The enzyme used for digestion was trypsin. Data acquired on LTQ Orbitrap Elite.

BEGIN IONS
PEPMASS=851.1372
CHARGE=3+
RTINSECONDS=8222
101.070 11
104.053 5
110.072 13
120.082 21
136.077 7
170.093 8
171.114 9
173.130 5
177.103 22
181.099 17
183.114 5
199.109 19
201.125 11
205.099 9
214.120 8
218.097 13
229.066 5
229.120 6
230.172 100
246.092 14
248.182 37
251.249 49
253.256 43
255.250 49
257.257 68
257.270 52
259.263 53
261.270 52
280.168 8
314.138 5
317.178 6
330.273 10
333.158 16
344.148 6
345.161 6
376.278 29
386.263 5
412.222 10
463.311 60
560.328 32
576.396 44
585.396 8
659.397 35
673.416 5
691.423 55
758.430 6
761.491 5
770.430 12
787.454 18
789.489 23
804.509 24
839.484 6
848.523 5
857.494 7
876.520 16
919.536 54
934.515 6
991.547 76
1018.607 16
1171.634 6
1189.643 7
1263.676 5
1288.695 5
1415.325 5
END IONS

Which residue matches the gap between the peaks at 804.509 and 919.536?
Taking the difference yields 115.027, in agreement with aspartate (D), residue mass 115.027.

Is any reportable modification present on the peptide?
Affirmative: a TMT 6/10/11-plex tag on K5 and a TMT 6/10/11-plex tag on K19.

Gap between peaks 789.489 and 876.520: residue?
With a residue mass of 87.032, serine (S) matches the gap of 87.031.

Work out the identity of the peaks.
y1 at 376.278; y2 at 463.311; y3 at 576.396; y4 at 691.423; y5 at 804.509; y6 at 919.536; y7 at 1018.607; b2 at 205.099; b3 at 333.158; b5 at 789.489; b6 at 876.520; b7 at 991.547; b9 at 1189.643; y4-H2O at 673.416; b9-H2O at 1171.634; a2 at 177.103; a5 at 761.491; a6 at 848.523; internal-DPT at 314.138; internal-DID at 344.148; internal-VNM at 345.161; internal-PTVN at 412.222; internal-K[TMT6plex]SD at 560.328; internal-QVK[TMT6plex] at 585.396; internal-VK[TMT6plex]SD at 659.397; Imm-Q at 101.070; Imm-M at 104.053; Imm-F at 120.082; tag ion at 230.172

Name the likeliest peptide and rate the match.
GFQVK[TMT6plex]SDPTVNMVDIDLSK[TMT6plex]
How sure: 99%